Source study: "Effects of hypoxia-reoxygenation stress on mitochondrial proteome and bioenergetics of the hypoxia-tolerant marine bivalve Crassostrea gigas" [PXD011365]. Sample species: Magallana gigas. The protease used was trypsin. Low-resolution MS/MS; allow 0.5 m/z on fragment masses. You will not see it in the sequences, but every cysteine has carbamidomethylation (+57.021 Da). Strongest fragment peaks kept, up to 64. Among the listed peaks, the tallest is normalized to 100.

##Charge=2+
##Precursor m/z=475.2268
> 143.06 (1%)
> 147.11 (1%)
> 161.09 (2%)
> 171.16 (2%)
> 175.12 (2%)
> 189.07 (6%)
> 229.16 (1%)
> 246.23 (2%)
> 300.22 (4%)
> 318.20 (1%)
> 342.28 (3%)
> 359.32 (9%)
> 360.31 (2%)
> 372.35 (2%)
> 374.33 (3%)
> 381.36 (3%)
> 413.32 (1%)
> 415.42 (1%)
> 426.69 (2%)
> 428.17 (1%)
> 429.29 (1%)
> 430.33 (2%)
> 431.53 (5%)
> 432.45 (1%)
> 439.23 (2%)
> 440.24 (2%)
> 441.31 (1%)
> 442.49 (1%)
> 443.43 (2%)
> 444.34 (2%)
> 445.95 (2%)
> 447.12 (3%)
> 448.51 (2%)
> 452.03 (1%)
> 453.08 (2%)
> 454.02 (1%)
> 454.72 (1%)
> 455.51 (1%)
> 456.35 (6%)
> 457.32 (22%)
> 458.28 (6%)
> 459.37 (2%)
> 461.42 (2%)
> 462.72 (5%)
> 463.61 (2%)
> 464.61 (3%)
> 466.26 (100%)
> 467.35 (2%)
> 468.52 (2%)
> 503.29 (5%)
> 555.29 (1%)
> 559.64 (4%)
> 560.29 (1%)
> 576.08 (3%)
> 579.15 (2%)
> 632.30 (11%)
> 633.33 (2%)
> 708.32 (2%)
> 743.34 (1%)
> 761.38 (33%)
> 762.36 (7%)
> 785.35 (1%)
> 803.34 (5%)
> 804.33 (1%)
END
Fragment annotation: 374.33 -> y3; 503.29 -> y4; 632.30 -> y5; 761.38 -> y6; 381.36 -> y6 2+; 189.07 -> b2; 447.12 -> b4; 576.08 -> b5; 803.34 -> b7; 300.22 -> b3-H2O; 466.26 -> precursor-H2O 2+; 633.33 -> y5 isotope; 762.36 -> y6 isotope; 804.33 -> b7 isotope
Top candidate: STEEEQVK
Est. probability: 0.99
Could also be: none
Monoisotopic mass: 948.4400 Da
Precursor error: -1.0 ppm
Share of listed intensity explained: 59%
Cleavages seen: 5 of 7
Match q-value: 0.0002
Neutral mass: 948.439 Da
Residues the ladder does not order: S1-T2, Q6-V7